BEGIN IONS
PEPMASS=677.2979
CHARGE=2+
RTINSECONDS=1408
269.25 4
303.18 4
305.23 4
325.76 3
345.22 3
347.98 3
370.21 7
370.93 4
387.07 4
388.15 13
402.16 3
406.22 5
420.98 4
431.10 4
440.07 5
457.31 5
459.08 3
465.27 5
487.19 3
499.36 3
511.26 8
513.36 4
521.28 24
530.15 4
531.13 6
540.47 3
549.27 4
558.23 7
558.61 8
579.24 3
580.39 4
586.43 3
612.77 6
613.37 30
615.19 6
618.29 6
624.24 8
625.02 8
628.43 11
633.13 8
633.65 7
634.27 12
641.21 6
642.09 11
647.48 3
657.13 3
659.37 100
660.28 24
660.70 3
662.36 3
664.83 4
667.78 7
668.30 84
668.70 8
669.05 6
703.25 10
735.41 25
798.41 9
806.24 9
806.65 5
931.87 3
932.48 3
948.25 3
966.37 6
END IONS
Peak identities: 305.23 -> y3, 370.21 -> b4-H2O, 388.15 -> b4, 406.22 -> y4, 521.28 -> y5, 530.15 -> b5-H2O, 531.13 -> b5-NH3, 613.37 -> y12++, 634.27 -> y6, 668.30 -> precursor-H2O++, 703.25 -> b7-NH3, 735.41 -> y7, 806.24 -> y8, 966.37 -> y9
Top hit: QGSDC(+57.02)ATIDTASK
Chance of being right: 99%
Mods: carbamidomethylation on C5
Calculated mass: 1352.5878 Da
Error: -4.8 ppm
Share of listed intensity explained: 40%
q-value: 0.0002
Protein match: Uncharacterized protein (AB1Y20_011194, A0AB34INW5)
Protein's organism: Prymnesium parvum
Residues whose order the peaks leave open: G2-D4, A11-K13

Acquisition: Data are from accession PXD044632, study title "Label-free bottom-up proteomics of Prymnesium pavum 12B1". The sample under study is from Prymnesium parvum. Sample details: strain: 12B1; material: lyophilized cell pellet; extract: tryptic peptides (urea/SDS lysate). enzyme=trypsin. Mass spectrometer: Orbitrap Fusion. Fragmentation method: CID. Low-resolution MS/MS; allow 0.5 m/z on fragment masses.